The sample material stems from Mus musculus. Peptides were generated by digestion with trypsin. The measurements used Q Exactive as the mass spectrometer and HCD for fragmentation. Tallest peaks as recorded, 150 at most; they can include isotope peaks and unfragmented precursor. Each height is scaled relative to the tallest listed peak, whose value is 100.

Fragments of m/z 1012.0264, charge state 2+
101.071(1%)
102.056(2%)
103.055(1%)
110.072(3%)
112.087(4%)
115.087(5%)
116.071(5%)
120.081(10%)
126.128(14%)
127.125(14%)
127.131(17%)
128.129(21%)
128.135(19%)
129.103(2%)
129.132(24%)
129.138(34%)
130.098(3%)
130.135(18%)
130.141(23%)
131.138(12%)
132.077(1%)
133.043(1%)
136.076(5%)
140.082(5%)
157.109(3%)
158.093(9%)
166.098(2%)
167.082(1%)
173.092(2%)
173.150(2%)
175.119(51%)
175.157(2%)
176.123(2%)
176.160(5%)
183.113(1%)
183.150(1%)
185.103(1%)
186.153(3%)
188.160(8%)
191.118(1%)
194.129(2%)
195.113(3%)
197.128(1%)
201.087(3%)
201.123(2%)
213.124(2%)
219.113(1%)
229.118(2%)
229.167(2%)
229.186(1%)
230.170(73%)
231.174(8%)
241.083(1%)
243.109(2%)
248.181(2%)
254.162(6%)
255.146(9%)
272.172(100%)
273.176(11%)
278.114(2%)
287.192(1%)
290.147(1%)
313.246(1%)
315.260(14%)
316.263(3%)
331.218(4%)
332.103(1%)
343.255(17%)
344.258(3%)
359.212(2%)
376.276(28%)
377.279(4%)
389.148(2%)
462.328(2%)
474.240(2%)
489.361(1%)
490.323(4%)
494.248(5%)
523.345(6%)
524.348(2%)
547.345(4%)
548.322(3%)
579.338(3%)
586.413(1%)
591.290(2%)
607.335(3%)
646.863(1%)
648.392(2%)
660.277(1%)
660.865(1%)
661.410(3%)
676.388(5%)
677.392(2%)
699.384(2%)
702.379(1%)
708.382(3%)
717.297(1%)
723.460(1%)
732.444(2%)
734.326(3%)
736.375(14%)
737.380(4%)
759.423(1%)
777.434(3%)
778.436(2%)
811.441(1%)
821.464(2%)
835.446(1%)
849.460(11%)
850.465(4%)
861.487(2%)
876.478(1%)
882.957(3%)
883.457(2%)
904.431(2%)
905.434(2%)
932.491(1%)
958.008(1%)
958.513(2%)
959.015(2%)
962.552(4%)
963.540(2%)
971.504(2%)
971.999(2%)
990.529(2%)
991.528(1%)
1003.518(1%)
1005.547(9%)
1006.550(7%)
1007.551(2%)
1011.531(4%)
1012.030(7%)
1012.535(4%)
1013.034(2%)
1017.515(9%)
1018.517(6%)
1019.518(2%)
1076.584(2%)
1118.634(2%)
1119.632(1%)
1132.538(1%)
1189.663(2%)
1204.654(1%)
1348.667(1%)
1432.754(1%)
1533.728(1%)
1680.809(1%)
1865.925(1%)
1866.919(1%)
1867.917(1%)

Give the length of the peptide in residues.
Number of residues: 15.

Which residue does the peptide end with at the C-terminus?
Arginine, symbol R.

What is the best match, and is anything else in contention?
(tmt)-TM(diox)LELINQLDGFDPR (probable)

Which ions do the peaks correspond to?
272.172 [y2] | 230.170 [cleaved tag] | 175.119 [y1] | 129.138 [reporter] | 129.132 [reporter] | 130.141 [reporter] | 128.129 [reporter] | 128.135 [reporter] | 130.135 [reporter] | 127.131 [reporter] | 127.125 [reporter] | 126.128 [reporter] | 736.375 [b4] | 131.138 [reporter] | 849.460 [b5] | 273.176 [y2 13C] | 120.081 [imm. F] | 158.093 [y1-NH3] | 255.146 [y2-NH3] | 231.174 [cleaved tag 13C] | 1012.030 [parent(2+)] | 254.162 [y2-H2O] | 494.248 [b2] | 1012.535 [parent(2+) 13C] | 962.552 [b6] | 331.218 [b1] | 737.380 [b4 13C] | 850.465 [b5 13C] | 112.087 [imm. R-NH3] | 157.109 [y1-H2O] | 579.338 [a3] | 607.335 [b3] | 708.382 [a4] | 176.123 [y1 13C] | 243.109 [NQ internal] | 1013.034 [parent(2+) 13C2] | 1076.584 [b7] | 591.290 [y5] | 201.123 [LD-CO internal] | 821.464 [a5] | 102.056 [imm. E] | 229.118 [LD internal] | 1003.518 [parent-NH3(2+)] | 1432.754 [b10] | 1204.654 [b8] | 101.071 [imm. Q]
Probable second peptide in the scan: (tmt)-IFGETIDIAVGNC(cam)LDR, 2+, precursor 1011.53. Ions: 290.147 [y2] | 490.323 [b2] | 547.345 [b3] | 676.388 [b4] | 734.326 [y6] | 777.434 [b5] | 904.431 [y8] | 1005.547 [b7] | 1017.515 [y9] | 1118.634 [b8] | 1132.538 [y10] | 1189.663 [b9]